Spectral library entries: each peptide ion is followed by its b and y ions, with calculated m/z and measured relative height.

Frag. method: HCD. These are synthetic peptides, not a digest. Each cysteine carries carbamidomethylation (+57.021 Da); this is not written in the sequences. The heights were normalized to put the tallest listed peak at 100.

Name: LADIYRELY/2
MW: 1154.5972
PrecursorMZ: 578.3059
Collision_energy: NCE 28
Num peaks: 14
182.08 54 y_1
185.13 100 b_2
295.17 8 y_2
300.16 91 b_3
413.24 5 b_4
431.23 5 b_7²⁺
580.31 13 y_4
732.40 3 b_6
743.37 33 y_5
856.46 9 y_6
861.45 9 b_7
971.48 26 y_7
974.53 9 b_8
1042.52 7 y_8

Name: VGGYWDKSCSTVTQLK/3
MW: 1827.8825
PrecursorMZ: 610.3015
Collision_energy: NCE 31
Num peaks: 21
147.11 31 y_1
157.10 22 b_2
214.12 21 b_3
260.20 19 y_2
377.18 4 b_4
489.30 27 y_4
576.31 19 y_10²⁺
588.37 11 y_5
633.82 25 y_11²⁺
678.29 3 b_6
689.42 13 y_6
726.86 44 y_12²⁺
776.45 17 y_7
808.39 13 y_13²⁺
836.90 29 y_14²⁺
865.41 100 y_15²⁺
936.48 13 y_8
1023.51 31 y_9
1151.61 7 y_10
1241.53 3 b_11
1266.64 11 y_11

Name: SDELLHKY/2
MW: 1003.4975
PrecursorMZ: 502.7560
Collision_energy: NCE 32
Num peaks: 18
182.08 21 y_1
203.07 100 b_2
280.66 2 y_4²⁺
310.18 66 y_2
332.11 78 b_3
337.21 3 y_5²⁺
401.73 9 y_6²⁺
412.22 3 b_7²⁺
445.19 19 b_4
447.24 73 y_3
459.24 21 y_7²⁺
558.28 4 b_5
560.32 47 y_4
673.40 39 y_5
695.34 7 b_6
802.45 34 y_6
823.43 6 b_7
917.47 14 y_7

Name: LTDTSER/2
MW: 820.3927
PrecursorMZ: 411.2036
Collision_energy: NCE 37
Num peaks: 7
175.12 66 y_1
215.14 10 b_2
304.16 3 y_2
391.19 18 y_3
492.24 100 y_4
607.27 89 y_5
708.32 68 y_6

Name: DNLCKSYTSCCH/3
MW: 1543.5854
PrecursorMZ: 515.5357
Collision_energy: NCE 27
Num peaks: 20
156.08 70 y_1
230.08 82 b_2
238.57 4 y_3²⁺
282.09 16 y_4²⁺
316.11 22 y_2
332.61 19 y_5²⁺
343.16 19 b_3
414.14 2 y_6²⁺
476.14 31 y_3
521.71 20 y_8²⁺
563.17 100 y_4
601.72 83 y_9²⁺
631.29 4 b_5
658.27 79 y_10²⁺
664.22 81 y_5
718.32 16 b_6
827.28 15 y_6
881.38 6 b_7
914.31 22 y_7
1042.41 6 y_8

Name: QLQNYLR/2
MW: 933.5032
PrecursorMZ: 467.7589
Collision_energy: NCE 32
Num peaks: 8
175.12 40 y_1
242.15 10 b_2
288.20 23 y_2
370.21 1 b_3
451.27 24 y_3
565.31 68 y_4
693.37 100 y_5
806.45 15 y_6